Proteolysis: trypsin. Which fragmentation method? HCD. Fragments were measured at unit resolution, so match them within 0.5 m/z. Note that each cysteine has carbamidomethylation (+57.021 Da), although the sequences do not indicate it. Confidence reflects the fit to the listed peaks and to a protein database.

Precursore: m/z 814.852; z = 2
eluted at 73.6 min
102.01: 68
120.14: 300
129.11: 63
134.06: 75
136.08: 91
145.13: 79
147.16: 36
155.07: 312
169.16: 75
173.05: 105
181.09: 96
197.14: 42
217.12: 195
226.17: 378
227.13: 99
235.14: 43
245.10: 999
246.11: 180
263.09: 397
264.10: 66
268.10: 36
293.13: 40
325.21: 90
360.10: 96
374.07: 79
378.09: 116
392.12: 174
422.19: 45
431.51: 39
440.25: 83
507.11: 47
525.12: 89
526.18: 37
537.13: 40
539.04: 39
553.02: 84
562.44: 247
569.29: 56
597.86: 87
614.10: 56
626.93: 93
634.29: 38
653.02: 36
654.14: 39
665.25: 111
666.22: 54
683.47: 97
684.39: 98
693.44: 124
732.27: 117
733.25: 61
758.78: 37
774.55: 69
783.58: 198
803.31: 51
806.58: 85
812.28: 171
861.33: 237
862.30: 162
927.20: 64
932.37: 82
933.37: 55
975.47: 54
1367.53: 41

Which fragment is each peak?
y1 134.06 | y2 263.09 | y3 378.09 | y4 525.12 | y5 654.14 | y11++ 693.44 | b2 173.05 | b5 440.25 | b7 683.47 | b8 812.28 | b9 975.47 | b10++ 553.02 | y2-H2O 245.10 | y3-H2O 360.10 | y4-H2O 507.11 | y11-H2O 1367.53 | b2-H2O 155.07 | b3-H2O 226.17 | b5-H2O 422.19 | b7-H2O 665.25 | a2 145.13 | immonium F 120.14 | immonium Y 136.08 | y4 13C 526.18 | b7-H2O 13C 666.22

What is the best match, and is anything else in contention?
ATAPVKDEYEFDED
Confidence: almost certain, 99%

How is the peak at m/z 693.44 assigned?
The peak at m/z 693.44 is the ion y11++, which here means the last 11 residues (PVKDEYEFDED), charge 2+.